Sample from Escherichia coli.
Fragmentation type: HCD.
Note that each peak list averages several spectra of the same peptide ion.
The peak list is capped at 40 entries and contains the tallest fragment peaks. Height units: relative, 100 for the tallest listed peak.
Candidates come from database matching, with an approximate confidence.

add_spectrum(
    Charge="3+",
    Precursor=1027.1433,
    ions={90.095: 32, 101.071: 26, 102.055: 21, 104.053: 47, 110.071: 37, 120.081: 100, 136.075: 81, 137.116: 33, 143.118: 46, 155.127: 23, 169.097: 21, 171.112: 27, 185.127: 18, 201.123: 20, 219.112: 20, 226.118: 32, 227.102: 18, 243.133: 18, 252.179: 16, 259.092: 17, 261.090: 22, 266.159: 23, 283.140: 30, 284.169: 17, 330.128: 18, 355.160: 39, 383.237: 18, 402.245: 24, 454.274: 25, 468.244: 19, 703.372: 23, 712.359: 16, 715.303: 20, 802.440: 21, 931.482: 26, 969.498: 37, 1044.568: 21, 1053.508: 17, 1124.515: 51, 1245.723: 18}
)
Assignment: GIMEGEYDHLPEQAFYMVGSIEEAVEK[Label:13C(6)15N(2)]
Estimated confidence: 90%
Also possible: none
Molecular formula: C130[13C]6H203N29[15N]2O46S2 | Monoisotopic mass: 3078.4082 Da | Species: Escherichia coli
Assignments: 120.081 is imm(F) | 136.075 is imm(Y) | 104.053 is imm(M) | 143.118 is a2 | 355.160 is internal-PEQ | 110.071 is imm(H) | 969.498 is y9 | 137.116 is y1-H2O | 171.112 is b2 | 101.071 is imm(Q) | 454.274 is y4 | 155.127 is y1 | 266.159 is y2-H2O | 261.090 is internal-ME | 102.055 is imm(E) | 219.112 is internal-AF | 201.123 is internal-SI | 468.244 is internal-LPEQ | 243.133 is internal-IE | 383.237 is y3 | 227.102 is internal-PE | 330.128 is internal-EEA | 284.169 is y2 | 259.092 is internal-EE | 712.359 is y6